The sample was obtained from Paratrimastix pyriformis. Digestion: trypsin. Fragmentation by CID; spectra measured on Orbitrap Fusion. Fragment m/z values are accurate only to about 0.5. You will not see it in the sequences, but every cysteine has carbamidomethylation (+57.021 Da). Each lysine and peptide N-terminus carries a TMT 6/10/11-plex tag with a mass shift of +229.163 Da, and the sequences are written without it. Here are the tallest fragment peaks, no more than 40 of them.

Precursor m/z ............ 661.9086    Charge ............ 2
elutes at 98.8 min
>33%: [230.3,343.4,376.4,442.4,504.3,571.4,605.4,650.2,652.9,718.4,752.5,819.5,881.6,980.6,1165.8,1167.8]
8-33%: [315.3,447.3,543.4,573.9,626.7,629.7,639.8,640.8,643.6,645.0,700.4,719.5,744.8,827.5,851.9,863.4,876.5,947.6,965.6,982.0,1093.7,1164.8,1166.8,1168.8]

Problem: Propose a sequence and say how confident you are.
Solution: LVEFTGAK - 0.99

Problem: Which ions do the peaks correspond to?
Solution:
* 315.3 = a1
* 343.4 = b1
* 376.4 = y1
* 442.4 = b2
* 447.3 = y2
* 504.3 = y3
* 543.4 = a3
* 571.4 = b3
* 605.4 = y4
* 652.9 = precursor-H2O²⁺
* 700.4 = b4-H2O
* 718.4 = b4
* 719.5 = b4 13C
* 752.5 = y5
* 819.5 = b5
* 876.5 = b6
* 881.6 = y6
* 947.6 = b7
* 980.6 = y7

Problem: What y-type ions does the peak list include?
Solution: y1, y2, y3, y4, y5, y6 and y7.

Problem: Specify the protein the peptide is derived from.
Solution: K+ channel tetramerization subfamily protein (PAPYR_6307, A0ABQ8UL55), residues 261 to 268; number of other genes with the same peptide: 1.

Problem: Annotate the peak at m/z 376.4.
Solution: Ion y1 is the peak at m/z 376.4: the last residue (K), charge 1+.

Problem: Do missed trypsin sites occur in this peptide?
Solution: No missed cleavages.